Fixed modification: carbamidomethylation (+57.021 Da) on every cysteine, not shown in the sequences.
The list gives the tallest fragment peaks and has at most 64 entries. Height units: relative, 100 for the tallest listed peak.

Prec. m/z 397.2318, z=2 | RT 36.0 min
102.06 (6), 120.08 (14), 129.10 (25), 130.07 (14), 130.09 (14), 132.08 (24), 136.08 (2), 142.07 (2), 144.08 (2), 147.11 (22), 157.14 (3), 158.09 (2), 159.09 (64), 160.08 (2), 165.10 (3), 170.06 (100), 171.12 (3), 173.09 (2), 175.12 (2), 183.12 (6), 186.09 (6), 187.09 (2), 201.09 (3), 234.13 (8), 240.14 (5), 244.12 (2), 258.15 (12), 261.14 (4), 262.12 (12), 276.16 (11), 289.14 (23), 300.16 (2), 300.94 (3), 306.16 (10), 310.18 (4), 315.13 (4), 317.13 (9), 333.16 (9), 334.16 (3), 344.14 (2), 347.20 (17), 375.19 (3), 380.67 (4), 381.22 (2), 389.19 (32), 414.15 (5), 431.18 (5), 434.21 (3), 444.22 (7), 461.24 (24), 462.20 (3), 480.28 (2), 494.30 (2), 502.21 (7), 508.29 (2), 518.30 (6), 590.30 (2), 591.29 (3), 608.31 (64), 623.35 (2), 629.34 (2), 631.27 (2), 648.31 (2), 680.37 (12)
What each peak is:
147.11 y(1)
310.18 y(2)
381.22 y(3)
494.30 y(4)
623.35 y(5)
680.37 y(6)
171.12 b(2)
300.16 b(3)
129.10 y(1)-H2O
130.09 y(1)-NH3
629.34 b(6)-H2O
102.06 imm E
136.08 imm Y
Shortlist:
1. LGELAYK 0.90
Modified residues: none
Explained intensity: 15%
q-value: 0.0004
Measured neutral mass: 792.449 Da
Residues whose order the peaks leave open: none

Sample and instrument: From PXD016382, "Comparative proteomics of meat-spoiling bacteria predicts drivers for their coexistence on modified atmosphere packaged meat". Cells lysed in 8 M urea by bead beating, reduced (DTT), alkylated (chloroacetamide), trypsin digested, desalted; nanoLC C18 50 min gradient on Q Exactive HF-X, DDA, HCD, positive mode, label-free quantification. Sample conditions: material: bacterial cells; medium: meat simulation medium; time: exponential growth phase. The protein sample was treated with trypsin for digestion. Which instrument and fragmentation? Q Exactive HF-X and HCD.